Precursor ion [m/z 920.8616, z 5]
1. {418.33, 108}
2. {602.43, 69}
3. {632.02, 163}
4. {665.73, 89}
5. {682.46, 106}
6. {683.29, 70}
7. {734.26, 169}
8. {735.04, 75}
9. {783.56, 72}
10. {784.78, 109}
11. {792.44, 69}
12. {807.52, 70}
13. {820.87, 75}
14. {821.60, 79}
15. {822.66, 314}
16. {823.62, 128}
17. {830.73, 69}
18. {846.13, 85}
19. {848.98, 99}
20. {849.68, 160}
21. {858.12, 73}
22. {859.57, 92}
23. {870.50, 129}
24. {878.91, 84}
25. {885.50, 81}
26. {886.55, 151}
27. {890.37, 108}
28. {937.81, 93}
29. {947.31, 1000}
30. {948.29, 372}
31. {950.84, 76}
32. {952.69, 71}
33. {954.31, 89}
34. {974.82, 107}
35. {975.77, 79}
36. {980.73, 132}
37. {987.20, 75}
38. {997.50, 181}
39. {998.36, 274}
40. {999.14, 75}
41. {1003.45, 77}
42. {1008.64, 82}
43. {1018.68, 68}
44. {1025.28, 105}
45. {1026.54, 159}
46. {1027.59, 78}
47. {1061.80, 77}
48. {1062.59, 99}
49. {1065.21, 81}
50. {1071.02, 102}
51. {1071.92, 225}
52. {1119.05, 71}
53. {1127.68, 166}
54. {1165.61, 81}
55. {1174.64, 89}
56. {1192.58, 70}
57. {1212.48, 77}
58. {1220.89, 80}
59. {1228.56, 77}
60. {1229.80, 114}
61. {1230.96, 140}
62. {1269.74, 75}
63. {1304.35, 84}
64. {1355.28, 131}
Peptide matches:
- (+304.21)-LTYSQETC(+57.02)ENLQEM(+15.99)LGELFTPVETPEAPNRGFFK(+304.21)	0.90
Modifications: an iTRAQ 8-plex tag on the N-terminus, carbamidomethylation on C8, oxidation on M14 and an iTRAQ 8-plex tag on K34 | Formula: C190[13C]14H315N49[15N]2O65S2 | Calculated monoisotopic mass: 4599.2763 Da | Cleavages seen: 9 of 33 | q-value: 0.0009
Interpreted peaks: b1 418.33, b3 682.46, b11(2+) 822.66, y12(2+) 848.98, y14(2+) 947.31, b6-H2O 1008.64, b6 1026.54, b6 13C 1027.59, b7 or y17(2+) 1127.68, y19(2+) 1220.89, b18(2+) 1230.96, b8-H2O 1269.74, b19(2+) 1304.35

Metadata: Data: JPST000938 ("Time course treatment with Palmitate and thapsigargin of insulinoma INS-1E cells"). This sample is of Rattus rattus origin. The sample: material: INS-1E insulinoma cells; strain: INS-1E. Enzymatic digestion was performed using trypsin. The spectra come from LTQ Orbitrap Velos, and fragmentation was by CID. Fragment tolerance: 0.5 m/z.